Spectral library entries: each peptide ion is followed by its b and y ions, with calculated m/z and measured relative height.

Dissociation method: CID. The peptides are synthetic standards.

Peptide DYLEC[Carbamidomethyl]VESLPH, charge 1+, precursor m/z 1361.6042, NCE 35
ion at 453.246, 102 (y4)
ion at 521.224, 92 (b4)
ion at 582.288, 112 (y5)
ion at 681.255, 204 (b5)
ion at 780.323, 347 (b6)
ion at 841.387, 163 (y7)
ion at 909.366, 398 (b7)
ion at 970.430, 61 (y8)
ion at 996.398, 540 (b8)
ion at 1083.514, 112 (y9)
ion at 1109.482, 999 (b9)
ion at 1206.535, 92 (b10)
ion at 1246.577, 540 (y10)

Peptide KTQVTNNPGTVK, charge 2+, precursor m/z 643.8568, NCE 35
ion at 230.150, 184 (b2)
ion at 246.181, 122 (y2)
ion at 308.177, 41 (y6++)
ion at 347.229, 61 (y3)
ion at 358.208, 41 (b3)
ion at 404.250, 102 (y4)
ion at 415.722, 122 (y8++)
ion at 442.235, 82 (b8++)
ion at 457.277, 245 (b4)
ion at 465.256, 102 (y9++)
ion at 470.746, 122 (b9++)
ion at 501.303, 632 (y5)
ion at 521.270, 102 (b10++)
ion at 529.285, 163 (y10++)
ion at 558.325, 469 (b5)
ion at 570.804, 326 (b11++)
ion at 579.809, 816 (y11++)
ion at 615.346, 306 (y6)
ion at 672.367, 41 (b6)
ion at 729.389, 387 (y7)
ion at 786.410, 265 (b7)
ion at 830.437, 979 (y8)
ion at 883.463, 82 (b8)
ion at 929.505, 999 (y9)
ion at 940.485, 41 (b9)
ion at 1041.532, 326 (b10)
ion at 1057.564, 612 (y10)
ion at 1140.601, 632 (b11)
ion at 1158.611, 897 (y11)

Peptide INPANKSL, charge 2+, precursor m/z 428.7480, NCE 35
ion at 219.134, 10 (y2)
ion at 228.134, 410 (b2)
ion at 315.184, 210 (y6++)
ion at 363.201, 40 (b7++)
ion at 372.206, 40 (y7++)
ion at 461.272, 10 (y4)
ion at 532.309, 10 (y5)
ion at 629.362, 999 (y6)
ion at 725.394, 30 (b7)
ion at 743.405, 20 (y7)

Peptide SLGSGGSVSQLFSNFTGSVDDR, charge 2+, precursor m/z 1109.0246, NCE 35
ion at 405.173, 160 (y3)
ion at 459.220, 30 (b6)
ion at 504.241, 90 (y4)
ion at 546.252, 20 (b7)
ion at 591.273, 180 (y5)
ion at 622.781, 10 (y11++)
ion at 645.320, 70 (b8)
ion at 648.295, 529 (y6)
ion at 679.323, 30 (y12++)
ion at 732.352, 50 (b9)
ion at 743.352, 20 (y13++)
ion at 749.342, 609 (y7)
ion at 836.402, 20 (y15++)
ion at 860.411, 70 (b10)
ion at 879.918, 30 (y16++)
ion at 896.411, 460 (y8)
ion at 908.429, 40 (y17++)
ion at 936.940, 230 (y18++)
ion at 973.495, 190 (b11)
ion at 980.456, 130 (y19++)
ion at 1008.966, 669 (y20++)
ion at 1010.454, 509 (y9)
ion at 1065.509, 30 (y21++)
ion at 1097.486, 769 (y10)
ion at 1120.563, 60 (b12)
ion at 1207.595, 80 (b13)
ion at 1244.554, 999 (y11)
ion at 1321.638, 100 (b14)
ion at 1357.638, 549 (y12)
ion at 1468.707, 220 (b15)
ion at 1485.697, 180 (y13)
ion at 1569.754, 130 (b16)
ion at 1572.729, 709 (y14)
ion at 1626.776, 40 (b17)
ion at 1671.797, 130 (y15)
ion at 1713.808, 40 (b18)
ion at 1758.829, 60 (y16)
ion at 1812.876, 80 (b19)
ion at 1815.851, 30 (y17)
ion at 1872.872, 30 (y18)
ion at 1927.903, 100 (b20)

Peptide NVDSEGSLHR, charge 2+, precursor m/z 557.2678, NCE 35
ion at 175.119, 60 (y1)
ion at 214.119, 220 (b2)
ion at 312.178, 170 (y2)
ion at 329.146, 100 (b3)
ion at 393.199, 80 (y7++)
ion at 416.178, 40 (b4)
ion at 425.262, 90 (y3)
ion at 450.712, 470 (y8++)
ion at 500.246, 190 (y9++)
ion at 512.294, 90 (y4)
ion at 545.220, 30 (b5)
ion at 569.315, 430 (y5)
ion at 602.242, 10 (b6)
ion at 689.274, 20 (b7)
ion at 698.358, 160 (y6)
ion at 785.390, 420 (y7)
ion at 802.358, 20 (b8)
ion at 900.417, 999 (y8)
ion at 939.417, 120 (b9)

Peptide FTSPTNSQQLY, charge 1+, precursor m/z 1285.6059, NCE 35
ion at 551.282, 20 (y4)
ion at 638.314, 40 (y5)
ion at 648.299, 70 (b6)
ion at 735.331, 70 (b7)
ion at 752.357, 130 (y6)
ion at 853.405, 20 (y7)
ion at 863.389, 130 (b8)
ion at 950.458, 999 (y8)
ion at 991.448, 280 (b9)
ion at 1037.490, 509 (y9)
ion at 1104.532, 939 (b10)
ion at 1138.537, 20 (y10)

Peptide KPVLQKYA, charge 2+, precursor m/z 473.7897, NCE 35
ion at 226.155, 91 (b2)
ion at 253.118, 415 (y2)
ion at 325.223, 78 (b3)
ion at 347.734, 13 (b6++)
ion at 381.213, 117 (y3)
ion at 409.742, 363 (y7++)
ion at 429.266, 999 (b7++)
ion at 438.307, 324 (b4)
ion at 509.272, 65 (y4)
ion at 566.366, 234 (b5)
ion at 622.356, 169 (y5)
ion at 694.461, 597 (b6)
ion at 721.424, 143 (y6)
ion at 818.477, 519 (y7)